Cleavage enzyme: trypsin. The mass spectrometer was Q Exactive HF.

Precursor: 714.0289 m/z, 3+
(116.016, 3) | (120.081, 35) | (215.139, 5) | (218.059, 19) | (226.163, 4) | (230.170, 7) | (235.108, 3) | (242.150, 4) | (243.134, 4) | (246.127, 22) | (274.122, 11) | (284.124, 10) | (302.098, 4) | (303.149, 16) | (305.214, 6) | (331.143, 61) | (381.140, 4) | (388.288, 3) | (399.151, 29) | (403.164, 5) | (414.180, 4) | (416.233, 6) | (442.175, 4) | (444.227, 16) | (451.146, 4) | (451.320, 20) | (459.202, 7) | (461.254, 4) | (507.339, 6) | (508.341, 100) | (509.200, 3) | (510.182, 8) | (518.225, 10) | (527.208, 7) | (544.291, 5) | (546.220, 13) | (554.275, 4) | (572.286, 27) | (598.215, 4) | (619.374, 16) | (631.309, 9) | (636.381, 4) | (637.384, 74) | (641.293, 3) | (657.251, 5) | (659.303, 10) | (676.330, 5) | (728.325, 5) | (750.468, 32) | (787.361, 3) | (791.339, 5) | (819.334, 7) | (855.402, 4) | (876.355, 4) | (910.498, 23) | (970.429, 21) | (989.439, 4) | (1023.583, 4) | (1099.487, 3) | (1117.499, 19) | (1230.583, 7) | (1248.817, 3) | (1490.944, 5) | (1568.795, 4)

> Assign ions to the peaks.
y1 at 451.32, y1^2 at 226.16, y2 at 508.34, y3 at 637.38, y4 at 750.47, y5 at 910.50, y6 at 1023.58, y11 at 1568.80, b2 at 218.06, b3 at 331.14, b4 at 444.23, b5 at 572.29, b8 at 855.40, b9 at 970.43, b10 at 1117.50, b11 at 1230.58, y3-18 at 619.37, b5-18 at 554.28, b10-18 at 1099.49, a3 at 303.15, a4 at 416.23, a5 at 544.29, int LE-28 at 215.14, int IQ at 242.15, int LE at 243.13, int LC[Carbamidomethyl]-28 at 246.13, int LC[Carbamidomethyl] at 274.12, int PGE at 284.12, int GED at 302.10, int PGED at 399.15, int C[Carbamidomethyl]LE at 403.16, int PGEDF at 546.22, int PGEDFL at 659.30, Imm-F at 120.08, intact tag at 305.21

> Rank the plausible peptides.
* C[Carbamidomethyl]GIIQPGEDFLC[Carbamidomethyl]LEGK[TMTpro] - near certain

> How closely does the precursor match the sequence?
Theoretical m/z 714.0294; mass error -0.8 ppm.

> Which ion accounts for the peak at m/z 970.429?
mz=970.429; ion=b9; description=the first 9 residues (CGIIQPGED), charge 1+

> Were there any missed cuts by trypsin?
The peptide contains none.

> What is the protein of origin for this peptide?
Plasma membrane calcium-transporting ATPase 3 (Atp2b3, Q64568), residues 719 to 734.